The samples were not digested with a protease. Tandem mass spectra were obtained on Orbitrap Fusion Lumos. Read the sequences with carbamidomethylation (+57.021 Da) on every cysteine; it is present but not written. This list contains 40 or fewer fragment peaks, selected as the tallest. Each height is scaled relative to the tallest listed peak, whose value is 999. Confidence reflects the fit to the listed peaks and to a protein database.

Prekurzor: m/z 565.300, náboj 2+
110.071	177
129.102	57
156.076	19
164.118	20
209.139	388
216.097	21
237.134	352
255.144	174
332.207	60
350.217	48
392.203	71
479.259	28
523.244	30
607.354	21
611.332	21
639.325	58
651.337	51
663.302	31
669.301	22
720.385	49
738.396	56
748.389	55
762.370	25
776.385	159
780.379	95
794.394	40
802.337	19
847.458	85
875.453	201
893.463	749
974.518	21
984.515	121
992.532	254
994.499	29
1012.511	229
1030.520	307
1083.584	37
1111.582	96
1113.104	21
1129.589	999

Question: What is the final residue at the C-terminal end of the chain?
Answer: It is valine (V).

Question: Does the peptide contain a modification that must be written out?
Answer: None to report.

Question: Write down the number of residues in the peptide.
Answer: Number of residues: 9.

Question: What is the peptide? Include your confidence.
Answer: HVIEKMHHV
Certainty: very strong, 99%

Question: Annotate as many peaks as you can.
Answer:
y2 255.144
y3 392.203
y4 523.244
y5 651.337
y6 780.379
y7 893.463
y8 992.532
b2 237.134
b3 350.217
b4 479.259
b5 607.354
b6 738.396
b7 875.453
b8 1012.511
y6-H2O 762.370
y8-H2O 974.518
b3-H2O 332.207
b6-H2O 720.385
b8-H2O 994.499
a2 209.139
a7 847.458
a8 984.515
parent 1129.589
immonium H 110.071

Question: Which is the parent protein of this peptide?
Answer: Interferon-induced helicase C domain-containing protein 1 (IFIH1, Q9BYX4, Homo sapiens), residues 921 to 929.

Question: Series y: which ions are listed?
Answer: y2, y3, y4, y5, y6, y7 and y8.

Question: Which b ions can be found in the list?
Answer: b2, b3, b4, b5, b6, b7 and b8.